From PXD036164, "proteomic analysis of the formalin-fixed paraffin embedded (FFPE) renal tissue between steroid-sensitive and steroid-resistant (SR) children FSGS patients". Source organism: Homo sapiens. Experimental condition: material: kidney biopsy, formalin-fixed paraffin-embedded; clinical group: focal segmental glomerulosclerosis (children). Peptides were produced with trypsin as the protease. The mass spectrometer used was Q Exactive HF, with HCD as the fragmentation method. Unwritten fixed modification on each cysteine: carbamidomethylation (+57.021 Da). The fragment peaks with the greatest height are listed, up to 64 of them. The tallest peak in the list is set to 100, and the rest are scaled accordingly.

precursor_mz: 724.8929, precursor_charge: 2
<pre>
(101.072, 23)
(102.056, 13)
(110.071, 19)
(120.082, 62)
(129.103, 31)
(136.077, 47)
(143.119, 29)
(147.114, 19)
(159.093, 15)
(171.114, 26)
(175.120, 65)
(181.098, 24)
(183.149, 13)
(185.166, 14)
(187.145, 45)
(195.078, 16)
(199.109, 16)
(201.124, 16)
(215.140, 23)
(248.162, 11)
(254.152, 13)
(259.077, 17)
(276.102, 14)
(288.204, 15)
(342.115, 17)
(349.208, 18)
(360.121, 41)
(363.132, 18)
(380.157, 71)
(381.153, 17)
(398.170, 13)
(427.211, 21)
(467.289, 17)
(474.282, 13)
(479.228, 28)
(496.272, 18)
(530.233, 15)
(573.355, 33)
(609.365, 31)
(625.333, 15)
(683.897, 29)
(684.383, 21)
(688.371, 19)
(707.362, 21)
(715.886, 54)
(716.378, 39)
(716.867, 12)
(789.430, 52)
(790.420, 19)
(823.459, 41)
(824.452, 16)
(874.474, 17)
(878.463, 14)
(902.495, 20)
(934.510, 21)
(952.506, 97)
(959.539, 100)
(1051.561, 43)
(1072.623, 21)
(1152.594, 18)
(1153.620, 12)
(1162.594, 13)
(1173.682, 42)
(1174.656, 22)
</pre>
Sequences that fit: {"QM[+15.9949]TLGITDVWLR": "90%"}
PTMs: oxidation on M2
Formula: C64H105N17O19S
Calculated mass: 1447.7493 Da
Error: +15.1 ppm
Matched intensity: 33%
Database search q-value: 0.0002
Source protein: Unconventional myosin-VIIb (MYO7B, Q6PIF6)
Measured neutral mass: 1447.771 Da
Order not fixed by the main ion series: Q1-M2, G5-I6
Fragment assignments: 175.120 (y1), 288.204 (y2), 474.282 (y3), 573.355 (y4), 688.371 (y5), 789.430 (y6), 959.539 (y8), 1072.623 (y9), 1173.682 (y10), 276.102 (b2), 259.077 (b2-NH3), 360.121 (b3-NH3), 530.233 (b5-NH3), 101.072 (a1), 715.886 (prec-H2O²⁺), 716.378 (prec-NH3²⁺), 159.093 (imm(W))